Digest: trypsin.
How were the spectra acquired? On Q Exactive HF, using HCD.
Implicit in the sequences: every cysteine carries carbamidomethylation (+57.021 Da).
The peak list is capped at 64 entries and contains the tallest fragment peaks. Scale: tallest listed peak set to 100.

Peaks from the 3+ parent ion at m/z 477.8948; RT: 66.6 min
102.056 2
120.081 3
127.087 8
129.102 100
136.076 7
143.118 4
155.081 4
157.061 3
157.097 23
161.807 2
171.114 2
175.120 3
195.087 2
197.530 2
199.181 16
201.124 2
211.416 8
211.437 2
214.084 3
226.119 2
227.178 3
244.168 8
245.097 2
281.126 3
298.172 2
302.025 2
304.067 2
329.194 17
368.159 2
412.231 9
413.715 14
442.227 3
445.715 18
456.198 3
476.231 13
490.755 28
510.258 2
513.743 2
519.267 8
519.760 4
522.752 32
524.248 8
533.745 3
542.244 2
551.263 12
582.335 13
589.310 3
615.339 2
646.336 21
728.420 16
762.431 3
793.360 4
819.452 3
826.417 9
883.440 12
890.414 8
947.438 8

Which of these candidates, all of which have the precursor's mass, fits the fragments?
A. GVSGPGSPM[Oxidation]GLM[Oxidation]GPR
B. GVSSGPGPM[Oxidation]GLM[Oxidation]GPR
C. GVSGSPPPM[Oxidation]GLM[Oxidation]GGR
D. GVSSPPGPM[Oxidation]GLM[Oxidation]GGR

The answer is B.

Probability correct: 99%
Fragment assignments:
mz,ion
175.120,y1
329.194,y3
476.231,y4
589.310,y5
646.336,y6
793.360,y7
890.414,y8
445.715,y8++
947.438,y9
522.752,y10++
551.263,y11++
157.097,b2
412.231,y4-CH4SO
582.335,y6-CH4SO
413.715,y8-CH4SO++
883.440,y9-CH4SO
490.755,y10-CH4SO++
519.267,y11-CH4SO++
226.119,b3-H2O
524.248,b7-H2O
129.102,a2
127.087,int. GP-CO
143.118,int. GL-CO
155.081,int. GP
171.114,int. GL
245.097,int. PM[Oxidation]